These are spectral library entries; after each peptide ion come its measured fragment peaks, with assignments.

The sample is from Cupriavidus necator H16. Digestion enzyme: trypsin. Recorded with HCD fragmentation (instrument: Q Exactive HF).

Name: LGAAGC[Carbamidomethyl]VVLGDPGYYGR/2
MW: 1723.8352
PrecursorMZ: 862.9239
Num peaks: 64
120.081 3
129.102 5
136.076 3 Y immonium
147.113 4
169.134 3
171.113 6 b2
175.119 4 y1
197.129 10
200.103 3 int. GAA
211.441 2
218.150 2
226.119 3
232.140 3 y2
242.150 13 b3
244.129 3
257.125 2 int. GAAG
260.197 2
268.166 3
271.140 3
285.192 4 a4
289.096 3 int. AGC[Carbamidomethyl]
296.197 6
313.187 3 b4
317.128 3 int. GC[Carbamidomethyl]V
325.187 2
339.203 3
342.214 4 a5
370.209 4 b5
387.236 3
388.165 3 int. AGC[Carbamidomethyl]V
395.204 4 y3
417.155 2
459.203 2
487.234 2
502.244 2 a6
516.223 4
530.240 4 b6
537.290 7
558.270 3 y4
584.287 3
600.318 2
601.314 4 a7
615.290 4 y5
629.307 7 b7
674.320 2
700.382 3 a8
712.341 100 y6
722.328 2
728.375 7 b8
733.373 2
827.369 4 y7
840.421 2
840.921 4
884.390 25 y8
948.954 2
980.950 2
997.474 26 y9
1010.511 2
1096.543 27 y10
1109.574 2
1195.612 12 y11
1355.644 6 y12
1412.663 10 y13
1483.711 2 y14
How sure: secure

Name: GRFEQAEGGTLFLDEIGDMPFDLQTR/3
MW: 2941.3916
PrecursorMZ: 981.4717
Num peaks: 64
211.144 12
245.077 8 int. DE
268.165 8
285.155 14
358.160 9 int. LDE
376.187 7 int. FLD
404.225 10 y3
438.234 8
438.732 15 y7^2
510.268 9
517.309 20 y4
564.774 8 b11-H2O^2
570.288 15
605.807 8
632.337 9 y5
647.314 9 b12^2
710.370 9
733.401 23
772.383 8
779.407 7 y6
801.917 8
802.417 11
802.916 13
804.436 10
809.404 11
818.379 15 b7
829.402 8
830.408 10
876.458 98 y7
942.490 13
943.494 16
945.512 9
968.470 9
1007.497 39 y8
1033.464 14 b10
1079.532 9
1105.540 8
1106.544 11
1107.547 11
1122.524 25 y9
1131.612 8
1137.589 9
1138.575 13
1146.553 32 b11
1179.546 100 y10
1194.127 7
1209.598 13
1232.667 8
1235.622 19
1279.684 7
1292.630 22 y11
1293.625 37 b12
1392.688 9
1393.687 13
1406.707 14 b13
1419.737 41
1521.732 10 b14
1536.701 15 y13
1548.783 11
1602.825 11
1603.826 19
1616.835 7
1650.778 18 b15
1935.918 8 b18
How sure: secure

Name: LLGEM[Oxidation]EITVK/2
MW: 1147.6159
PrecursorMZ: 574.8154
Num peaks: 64
84.045 3 E-H2O immonium
84.081 5 K-NH3 immonium
86.097 100 L/I immonium
102.055 4 E immonium
110.072 7
120.081 6
129.102 8 y1-H2O
130.086 5 y1-NH3
136.076 9
138.055 3
143.118 3 int. LG-CO
146.060 2
147.113 12 y1
159.077 2 int. GE-CO
171.113 4 int. LG
171.149 2
173.129 2 int. TV-CO
174.055 4
175.109 2
175.119 5
183.113 5 int. TV-H2O
185.165 5
187.071 3 int. GE
193.097 3
195.077 4
199.181 59 a2
201.124 15 int. TV
211.108 3
227.175 16 b2
228.134 4
229.118 9
232.140 8
244.166 10
246.181 2 y2
259.075 2 int. EM[Oxidation]-H2O
277.085 3 int. EM[Oxidation]
284.197 4 b3
316.096 3 int. GEM[Oxidation]-H2O
318.130 2
319.112 2
324.192 2
334.106 2 int. GEM[Oxidation]
347.229 10 y3
460.253 4
460.312 3 y4
463.149 3 int. GEM[Oxidation]E
472.288 4
518.273 7 y9^2
531.289 9
589.355 3 y5
694.351 8
719.307 2
731.388 3
736.392 6 y6
766.378 2
791.371 2
808.395 11
858.458 18 y8-CH4SO
865.437 3 y7
904.448 2 y8-H2O
921.480 7
922.456 36 y8
945.475 2
1035.542 4 y9
How sure: secure